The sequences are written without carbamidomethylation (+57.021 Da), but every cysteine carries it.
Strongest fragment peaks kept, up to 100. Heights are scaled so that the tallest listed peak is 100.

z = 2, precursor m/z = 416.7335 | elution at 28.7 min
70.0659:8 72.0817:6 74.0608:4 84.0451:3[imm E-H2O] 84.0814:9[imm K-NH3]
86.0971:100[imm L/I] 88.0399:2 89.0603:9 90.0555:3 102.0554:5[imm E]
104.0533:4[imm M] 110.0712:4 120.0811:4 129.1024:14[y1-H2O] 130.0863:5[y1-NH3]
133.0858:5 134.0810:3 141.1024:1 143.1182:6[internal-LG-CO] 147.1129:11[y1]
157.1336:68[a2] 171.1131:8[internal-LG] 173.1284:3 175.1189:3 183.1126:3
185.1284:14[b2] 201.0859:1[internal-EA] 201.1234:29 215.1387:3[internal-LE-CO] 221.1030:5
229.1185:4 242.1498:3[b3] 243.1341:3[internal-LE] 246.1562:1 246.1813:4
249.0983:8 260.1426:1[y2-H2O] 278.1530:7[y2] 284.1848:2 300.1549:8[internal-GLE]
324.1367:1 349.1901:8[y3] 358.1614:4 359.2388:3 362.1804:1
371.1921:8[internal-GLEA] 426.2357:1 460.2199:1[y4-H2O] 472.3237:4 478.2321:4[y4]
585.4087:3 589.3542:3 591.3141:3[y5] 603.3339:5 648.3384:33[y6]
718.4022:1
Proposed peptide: ALGLEAMK (prob. 99%)
Error: +0.0 ppm
Cleavages seen: 6 of 7
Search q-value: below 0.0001
Protein: Protease DO family protein (MXAN_0934, Q1DDS8)
Location: 317-324
Protein's organism: Myxococcus xanthus
Precursor neutral mass: 831.452 Da

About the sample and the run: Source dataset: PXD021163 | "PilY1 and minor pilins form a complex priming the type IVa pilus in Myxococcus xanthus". Source species: Myxococcus xanthus DK 1622. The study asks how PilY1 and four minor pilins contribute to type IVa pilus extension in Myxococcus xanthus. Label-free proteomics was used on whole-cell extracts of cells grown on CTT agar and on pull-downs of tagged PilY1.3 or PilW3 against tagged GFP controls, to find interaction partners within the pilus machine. Recorded for this sample: strain: DK1622 derivative. Digested with trypsin. Acquisition instrument: Q Exactive.